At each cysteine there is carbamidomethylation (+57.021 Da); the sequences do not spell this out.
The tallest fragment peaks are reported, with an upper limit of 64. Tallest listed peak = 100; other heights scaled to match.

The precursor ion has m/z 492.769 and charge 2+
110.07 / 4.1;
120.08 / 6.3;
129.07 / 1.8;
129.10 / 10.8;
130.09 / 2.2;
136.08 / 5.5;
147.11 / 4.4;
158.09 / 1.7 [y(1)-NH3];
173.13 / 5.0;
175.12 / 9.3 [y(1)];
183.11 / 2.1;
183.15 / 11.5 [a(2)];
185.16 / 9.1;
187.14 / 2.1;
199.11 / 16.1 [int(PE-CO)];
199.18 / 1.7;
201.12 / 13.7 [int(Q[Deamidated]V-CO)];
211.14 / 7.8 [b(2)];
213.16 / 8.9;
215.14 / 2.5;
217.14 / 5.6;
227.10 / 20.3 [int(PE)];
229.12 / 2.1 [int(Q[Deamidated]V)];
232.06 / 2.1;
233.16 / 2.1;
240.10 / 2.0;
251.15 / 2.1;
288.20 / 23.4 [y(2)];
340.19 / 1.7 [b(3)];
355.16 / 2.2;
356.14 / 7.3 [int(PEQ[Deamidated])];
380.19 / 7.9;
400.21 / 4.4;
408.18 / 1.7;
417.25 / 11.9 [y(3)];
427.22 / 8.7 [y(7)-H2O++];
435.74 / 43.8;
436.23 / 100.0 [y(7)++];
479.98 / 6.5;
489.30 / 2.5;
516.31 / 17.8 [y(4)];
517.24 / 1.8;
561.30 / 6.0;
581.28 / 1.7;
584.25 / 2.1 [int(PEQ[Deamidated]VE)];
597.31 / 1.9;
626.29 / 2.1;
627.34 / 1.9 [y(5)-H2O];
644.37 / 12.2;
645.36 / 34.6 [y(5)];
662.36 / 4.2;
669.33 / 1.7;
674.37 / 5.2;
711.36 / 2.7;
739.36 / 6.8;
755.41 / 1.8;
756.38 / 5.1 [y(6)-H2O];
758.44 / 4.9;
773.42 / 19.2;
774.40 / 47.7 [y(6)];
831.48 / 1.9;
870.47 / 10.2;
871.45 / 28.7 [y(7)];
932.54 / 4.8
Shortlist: {"LPEQ[Deamidated]VELR": "85%"}
Formula: C43H73N11O15 | Monoisotopic mass: 983.5288 Da | Matched intensity: 61% | Cleavages seen: 7 of 7 | From protein: Patatin-like phospholipase domain-containing protein 2 (PNPLA2, Q96AD5) | Protein positions: 393-400 | Taxon: Homo sapiens

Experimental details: Material from Homo sapiens was analysed. The proteins underwent trypsin digestion. Acquired with HCD fragmentation.